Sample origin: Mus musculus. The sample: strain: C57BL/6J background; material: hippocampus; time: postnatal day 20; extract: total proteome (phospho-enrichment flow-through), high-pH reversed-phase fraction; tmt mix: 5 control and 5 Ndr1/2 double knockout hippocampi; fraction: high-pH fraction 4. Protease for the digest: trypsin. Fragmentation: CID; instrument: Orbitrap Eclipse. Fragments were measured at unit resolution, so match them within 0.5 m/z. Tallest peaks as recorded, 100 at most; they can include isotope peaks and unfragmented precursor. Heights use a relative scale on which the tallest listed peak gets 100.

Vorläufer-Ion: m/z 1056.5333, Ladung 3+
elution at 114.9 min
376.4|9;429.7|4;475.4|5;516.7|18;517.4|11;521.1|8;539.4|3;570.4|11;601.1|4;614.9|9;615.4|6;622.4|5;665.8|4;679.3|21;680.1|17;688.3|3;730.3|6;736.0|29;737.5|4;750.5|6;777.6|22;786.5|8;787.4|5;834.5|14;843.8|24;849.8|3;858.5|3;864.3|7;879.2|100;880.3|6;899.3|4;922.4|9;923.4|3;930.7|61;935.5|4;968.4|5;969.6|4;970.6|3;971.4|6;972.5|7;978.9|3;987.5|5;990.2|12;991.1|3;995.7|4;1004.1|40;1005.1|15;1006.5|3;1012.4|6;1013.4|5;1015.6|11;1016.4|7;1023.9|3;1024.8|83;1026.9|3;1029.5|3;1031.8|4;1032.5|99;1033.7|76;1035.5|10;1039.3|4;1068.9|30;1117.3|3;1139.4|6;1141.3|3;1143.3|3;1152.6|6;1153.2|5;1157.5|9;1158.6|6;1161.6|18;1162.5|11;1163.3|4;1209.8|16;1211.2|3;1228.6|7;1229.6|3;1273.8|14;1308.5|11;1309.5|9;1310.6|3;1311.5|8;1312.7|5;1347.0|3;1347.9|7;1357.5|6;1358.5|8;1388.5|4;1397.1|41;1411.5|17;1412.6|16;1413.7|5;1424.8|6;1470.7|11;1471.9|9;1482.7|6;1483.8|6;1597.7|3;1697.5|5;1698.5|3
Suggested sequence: (tmt)-AYHEQLSVAEITNACFEPANQM(ox)VK(tmt) (prob. 99%)
Theoretical neutral mass: 3166.5833 Da | Error: -1.7 ppm | Intensity explained: 61%
Fragment matches:
376.4 → y1
475.4 → y2
516.7 → y7^2+
614.9 → b9^2+
622.4 → y3
679.3 → b10^2+
730.3 → b4
736.0 → b11^2+
750.5 → y4
786.5 → b12^2+
834.5 → b13-H2O^2+
843.8 → b13^2+
858.5 → b5
864.3 → y5
879.2 → b14^2+
930.7 → b15^2+
935.5 → y6
971.4 → b6
1004.1 → b16^2+
1015.6 → y7-NH3
1016.4 → y7-NH3 13C
1032.5 → y7
1068.9 → b17^2+
1152.6 → b19^2+
1157.5 → b8
1158.6 → b8 13C
1161.6 → y8
1162.5 → y8 13C
1209.8 → b20^2+
1228.6 → b9
1229.6 → b9 13C
1273.8 → b21^2+
1308.5 → y9
1309.5 → y9 13C
1357.5 → b10
1397.1 → b23^2+
1411.5 → y10
1412.6 → y10 13C
1470.7 → b11
1471.9 → b11 13C
1482.7 → y11
1483.8 → y11 13C